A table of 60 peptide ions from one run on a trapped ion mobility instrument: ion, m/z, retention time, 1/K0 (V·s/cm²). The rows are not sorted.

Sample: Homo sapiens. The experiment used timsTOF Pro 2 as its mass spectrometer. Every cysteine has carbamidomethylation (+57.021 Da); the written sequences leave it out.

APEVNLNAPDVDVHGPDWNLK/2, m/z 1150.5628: 75.7 min, 1/K0 1.271
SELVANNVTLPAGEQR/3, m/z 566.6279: 58.9 min, 1/K0 0.893
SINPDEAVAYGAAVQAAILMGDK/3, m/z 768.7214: 99.4 min, 1/K0 1.074
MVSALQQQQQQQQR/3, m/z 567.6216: 34.3 min, 1/K0 0.852
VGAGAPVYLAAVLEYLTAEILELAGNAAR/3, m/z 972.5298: 107.9 min, 1/K0 1.215
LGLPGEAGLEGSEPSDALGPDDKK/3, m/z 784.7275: 67.0 min, 1/K0 1.039
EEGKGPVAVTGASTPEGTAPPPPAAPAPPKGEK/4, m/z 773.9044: 51.4 min, 1/K0 1.052
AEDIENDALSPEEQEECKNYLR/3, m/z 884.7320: 60.3 min, 1/K0 1.006
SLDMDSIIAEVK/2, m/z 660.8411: 83.4 min, 1/K0 1.008
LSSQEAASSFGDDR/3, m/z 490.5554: 42.6 min, 1/K0 0.859
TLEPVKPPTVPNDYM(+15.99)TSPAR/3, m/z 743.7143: 58.9 min, 1/K0 0.929
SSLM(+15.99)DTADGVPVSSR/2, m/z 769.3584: 48.2 min, 1/K0 1.029
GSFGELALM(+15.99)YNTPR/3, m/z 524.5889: 69.9 min, 1/K0 0.841
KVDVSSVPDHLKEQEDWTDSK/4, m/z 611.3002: 55.2 min, 1/K0 0.903
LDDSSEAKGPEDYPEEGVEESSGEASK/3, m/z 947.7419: 50.4 min, 1/K0 1.054
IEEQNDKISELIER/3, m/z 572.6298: 58.0 min, 1/K0 0.810
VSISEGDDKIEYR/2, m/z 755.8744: 46.7 min, 1/K0 1.090
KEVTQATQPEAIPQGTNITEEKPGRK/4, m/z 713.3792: 41.7 min, 1/K0 0.966
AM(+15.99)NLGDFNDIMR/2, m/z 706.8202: 68.9 min, 1/K0 1.010
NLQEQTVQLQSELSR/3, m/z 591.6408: 65.1 min, 1/K0 0.885
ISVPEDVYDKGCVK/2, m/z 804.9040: 53.7 min, 1/K0 1.106
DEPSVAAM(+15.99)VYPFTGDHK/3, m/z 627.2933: 64.7 min, 1/K0 0.909
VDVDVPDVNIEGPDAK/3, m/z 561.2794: 70.5 min, 1/K0 0.850
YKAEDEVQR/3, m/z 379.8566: 29.6 min, 1/K0 0.739
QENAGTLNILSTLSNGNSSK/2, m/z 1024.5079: 77.1 min, 1/K0 1.206
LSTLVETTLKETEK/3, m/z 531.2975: 58.9 min, 1/K0 0.847
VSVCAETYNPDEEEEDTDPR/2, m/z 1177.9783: 54.8 min, 1/K0 1.241
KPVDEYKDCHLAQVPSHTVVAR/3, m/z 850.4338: 43.5 min, 1/K0 1.067
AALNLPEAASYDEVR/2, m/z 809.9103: 67.8 min, 1/K0 1.078
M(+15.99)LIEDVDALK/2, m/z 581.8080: 62.9 min, 1/K0 0.965
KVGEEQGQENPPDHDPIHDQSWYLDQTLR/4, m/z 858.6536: 63.6 min, 1/K0 0.973
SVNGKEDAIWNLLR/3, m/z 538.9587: 76.3 min, 1/K0 0.850
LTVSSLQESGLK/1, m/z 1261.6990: 57.6 min, 1/K0 1.421
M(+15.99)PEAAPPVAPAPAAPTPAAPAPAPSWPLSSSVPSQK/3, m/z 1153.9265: 81.7 min, 1/K0 1.158
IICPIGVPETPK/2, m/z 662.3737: 62.7 min, 1/K0 1.005
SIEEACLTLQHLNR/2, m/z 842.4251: 59.5 min, 1/K0 1.126
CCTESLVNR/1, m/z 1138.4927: 35.1 min, 1/K0 1.421
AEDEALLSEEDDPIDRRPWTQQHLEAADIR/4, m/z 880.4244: 71.5 min, 1/K0 1.062
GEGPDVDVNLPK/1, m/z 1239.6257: 57.5 min, 1/K0 1.422
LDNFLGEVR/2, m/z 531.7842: 63.5 min, 1/K0 0.897
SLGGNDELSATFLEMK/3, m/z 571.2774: 81.5 min, 1/K0 0.885
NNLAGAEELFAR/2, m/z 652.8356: 66.8 min, 1/K0 0.972
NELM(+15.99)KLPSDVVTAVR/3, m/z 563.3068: 63.7 min, 1/K0 0.878
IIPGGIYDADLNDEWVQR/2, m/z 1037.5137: 82.5 min, 1/K0 1.212
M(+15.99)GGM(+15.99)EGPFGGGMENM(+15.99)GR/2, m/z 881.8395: 46.8 min, 1/K0 1.085
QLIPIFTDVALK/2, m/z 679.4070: 92.2 min, 1/K0 0.997
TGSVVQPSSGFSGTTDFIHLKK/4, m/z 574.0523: 64.7 min, 1/K0 0.861
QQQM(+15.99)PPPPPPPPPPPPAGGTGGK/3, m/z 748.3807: 47.0 min, 1/K0 1.084
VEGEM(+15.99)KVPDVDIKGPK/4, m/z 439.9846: 44.1 min, 1/K0 0.791
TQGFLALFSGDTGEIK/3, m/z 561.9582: 91.1 min, 1/K0 0.903
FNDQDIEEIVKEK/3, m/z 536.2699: 64.1 min, 1/K0 0.861
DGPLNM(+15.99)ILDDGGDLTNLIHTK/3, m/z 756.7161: 96.0 min, 1/K0 0.997
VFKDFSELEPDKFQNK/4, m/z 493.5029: 61.2 min, 1/K0 0.859
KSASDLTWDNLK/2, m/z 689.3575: 52.8 min, 1/K0 0.991
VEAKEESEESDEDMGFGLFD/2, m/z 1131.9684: 82.4 min, 1/K0 1.179
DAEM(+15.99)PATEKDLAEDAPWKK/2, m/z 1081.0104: 54.6 min, 1/K0 1.255
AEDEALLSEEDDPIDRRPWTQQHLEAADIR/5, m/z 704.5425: 71.5 min, 1/K0 0.998
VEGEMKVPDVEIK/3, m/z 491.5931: 58.4 min, 1/K0 0.832
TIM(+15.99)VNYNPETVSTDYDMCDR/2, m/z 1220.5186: 70.1 min, 1/K0 1.275
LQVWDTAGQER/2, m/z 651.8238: 53.4 min, 1/K0 0.962